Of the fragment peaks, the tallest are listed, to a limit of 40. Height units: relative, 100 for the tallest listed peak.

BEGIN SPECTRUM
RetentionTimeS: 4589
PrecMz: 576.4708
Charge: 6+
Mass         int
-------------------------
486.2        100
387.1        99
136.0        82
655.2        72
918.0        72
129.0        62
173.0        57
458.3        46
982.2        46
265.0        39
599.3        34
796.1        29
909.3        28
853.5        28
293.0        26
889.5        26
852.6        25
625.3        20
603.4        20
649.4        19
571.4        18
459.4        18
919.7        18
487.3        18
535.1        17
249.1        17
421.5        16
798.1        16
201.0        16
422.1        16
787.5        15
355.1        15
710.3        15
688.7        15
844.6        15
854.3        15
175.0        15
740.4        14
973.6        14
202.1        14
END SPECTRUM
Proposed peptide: RTEVLTSLYEEAVKEDNTIH[+57.0215]WTRPQKPR, 0.35; alternatively RTEVLTSLYEEAVKED[+57.0215]NTIHWTRPQKPR, 0.15; alternatively RTEVLTSLYEEAVK[+57.0215]EDNTIHWTRPQKPR, 0.10; alternatively something else, 0.40
Fragment ions for the leading candidate:
m/z 129.0: a(1)
m/z 136.0: Imm-Y
m/z 175.0: y(1)
m/z 387.1: b(3)
m/z 486.2: b(4)
m/z 487.3: b(4) 13C
m/z 599.3: b(5)
m/z 625.3: y(5)
m/z 655.2: y(15)(3+)
m/z 787.5: b(7)
m/z 796.1: y(12)(2+) or b(20)(3+)
m/z 853.5: y(13)(2+)
m/z 918.0: y(14)(2+)
m/z 982.2: y(15)(2+)

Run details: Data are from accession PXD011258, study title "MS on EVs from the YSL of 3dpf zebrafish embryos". The analysed material came from Danio rerio. Digest: trypsin. The peptide ions were fragmented by HCD; the mass spectrometer was LTQ Orbitrap. Fragments were measured at unit resolution, so match them within 0.5 m/z.